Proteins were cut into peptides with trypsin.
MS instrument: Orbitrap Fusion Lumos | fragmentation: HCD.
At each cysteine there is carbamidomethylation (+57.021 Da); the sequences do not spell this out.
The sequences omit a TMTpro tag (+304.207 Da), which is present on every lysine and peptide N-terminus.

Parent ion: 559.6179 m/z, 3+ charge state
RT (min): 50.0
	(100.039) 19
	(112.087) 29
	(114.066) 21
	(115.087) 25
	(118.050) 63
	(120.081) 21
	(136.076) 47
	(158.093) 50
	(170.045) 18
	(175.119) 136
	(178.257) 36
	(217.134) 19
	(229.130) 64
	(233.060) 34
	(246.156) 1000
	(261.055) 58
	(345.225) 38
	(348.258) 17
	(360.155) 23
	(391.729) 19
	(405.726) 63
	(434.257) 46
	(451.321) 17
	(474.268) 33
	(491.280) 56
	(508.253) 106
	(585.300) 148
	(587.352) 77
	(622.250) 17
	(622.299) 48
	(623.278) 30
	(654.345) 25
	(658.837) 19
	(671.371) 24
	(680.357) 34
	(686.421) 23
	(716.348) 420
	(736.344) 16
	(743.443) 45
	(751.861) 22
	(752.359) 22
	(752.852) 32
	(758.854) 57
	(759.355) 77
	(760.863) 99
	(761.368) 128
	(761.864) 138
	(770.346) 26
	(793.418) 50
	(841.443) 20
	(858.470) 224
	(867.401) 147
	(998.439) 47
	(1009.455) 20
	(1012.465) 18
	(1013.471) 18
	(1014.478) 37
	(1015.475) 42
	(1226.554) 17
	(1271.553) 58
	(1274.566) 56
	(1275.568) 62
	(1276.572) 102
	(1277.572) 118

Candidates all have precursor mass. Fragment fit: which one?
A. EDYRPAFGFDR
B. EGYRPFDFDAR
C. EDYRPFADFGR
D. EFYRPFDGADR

EGYRPFDFDAR, labeled B.

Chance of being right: 99%
Fragment ions: 246.156 y2; 716.348 b9^2+; 585.300 b7^2+; 867.401 y7; 175.119 y1; 508.253 y4; 229.130 y2-NH3; 405.726 b4^2+; 491.280 b2; 158.093 y1-NH3; 793.418 b4-NH3; 622.299 y10^2+; 136.076 imm(Y); 434.257 b1; 623.278 y5; 112.087 imm(R-NH3); 770.346 y6; 654.345 b3; 360.155 internal PFD; 752.359 b10^2+ M+1; 751.861 b10^2+; 120.081 imm(F); 658.837 b8^2+; 1226.554 y10-NH3; 622.250 internal PFDFD